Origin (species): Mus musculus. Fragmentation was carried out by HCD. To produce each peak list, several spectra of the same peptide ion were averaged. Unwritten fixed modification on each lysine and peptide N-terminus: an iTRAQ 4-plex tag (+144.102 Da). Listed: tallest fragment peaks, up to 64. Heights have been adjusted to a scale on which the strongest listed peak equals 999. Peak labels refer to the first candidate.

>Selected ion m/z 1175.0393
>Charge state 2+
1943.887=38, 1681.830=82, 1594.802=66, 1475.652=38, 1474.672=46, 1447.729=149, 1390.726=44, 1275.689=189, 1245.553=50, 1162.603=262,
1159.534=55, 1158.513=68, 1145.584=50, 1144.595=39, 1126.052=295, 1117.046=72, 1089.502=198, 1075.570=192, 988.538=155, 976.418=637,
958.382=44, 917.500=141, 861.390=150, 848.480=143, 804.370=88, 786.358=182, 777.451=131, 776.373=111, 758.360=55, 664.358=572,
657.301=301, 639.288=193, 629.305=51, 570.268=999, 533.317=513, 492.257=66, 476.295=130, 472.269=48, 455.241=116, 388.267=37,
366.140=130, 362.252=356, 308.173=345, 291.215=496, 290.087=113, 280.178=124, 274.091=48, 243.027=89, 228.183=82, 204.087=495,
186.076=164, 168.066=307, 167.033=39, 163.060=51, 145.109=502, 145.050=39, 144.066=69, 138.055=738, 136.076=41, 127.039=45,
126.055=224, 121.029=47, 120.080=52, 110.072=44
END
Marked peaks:
  291.215 y1
  362.252 y2
  476.295 y3
  533.317 y4
  664.358 y5
  848.480 y7
  308.173 b1
  455.241 b2
  570.268 b3
  657.301 b4
  804.370 b5
  861.390 b6
  976.418 b7
  1089.502 b8
  917.500 y8-H3PO4
  988.538 y9-H3PO4
  1075.570 y10-H3PO4
  1162.603 y11-H3PO4
  1275.689 y12-H3PO4
  1447.729 y14-H3PO4
  1594.802 y15-H3PO4
  1681.830 y16-H3PO4
  639.288 b4-H2O
  786.358 b5-H2O
  1158.513 b9-H2O
  1245.553 b10-H2O
  1474.672 b13-H3PO4
  280.178 a1
  629.305 a4
  776.373 a5
  1126.052 p-H3PO4 2+
  120.080 immonium F
  136.076 immonium Y
  145.109 whole tag
  1159.534 b9-H2O 13C
  1475.652 b13-H3PO4 13C
Call: YFDSFGDLSSAS(ph)AIMGNAK [secure, 98%]
Modifications: phosphorylation on S12 | Formula: C95[13C]6H154N23[15N]2O35PS | Theoretical neutral mass: 2348.0639 Da | Intensity explained: 71% | Bond coverage: 14 of 18